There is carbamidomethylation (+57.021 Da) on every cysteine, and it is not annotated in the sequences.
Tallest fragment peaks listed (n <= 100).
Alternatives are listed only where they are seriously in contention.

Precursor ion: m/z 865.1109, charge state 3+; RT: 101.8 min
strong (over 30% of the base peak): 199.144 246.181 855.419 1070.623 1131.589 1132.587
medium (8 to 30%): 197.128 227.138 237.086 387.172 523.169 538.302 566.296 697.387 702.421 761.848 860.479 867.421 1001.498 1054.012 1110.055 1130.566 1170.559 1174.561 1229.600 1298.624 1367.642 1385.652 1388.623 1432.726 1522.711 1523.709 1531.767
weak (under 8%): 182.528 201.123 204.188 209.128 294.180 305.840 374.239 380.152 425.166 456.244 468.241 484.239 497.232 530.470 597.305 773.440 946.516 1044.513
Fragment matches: 246.181 (y2), 374.239 (y3), 456.244 (internal-PLSAS), 702.421 (y6), 773.440 (y7), 860.479 (y8), 867.421 (b15 2+), 1054.012 (b19 2+), 1070.623 (y10), 1174.561 (b21 2+), 1523.709 (b13)
What it could be:
#1 [Carbamyl]-ALCAEADRLQQSHPLSASQIQVK | speculative
Precursor neutral mass: 2592.311 Da

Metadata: Taxon: Mus musculus. Conditions of this sample: material: whole brain lysate immunoprecipitate; treatment: control IgG IP; extract: gel plug in-gel tryptic digest. Proteins were digested with trypsin. Spectra were acquired by HCD fragmentation; the instrument was Q Exactive Plus.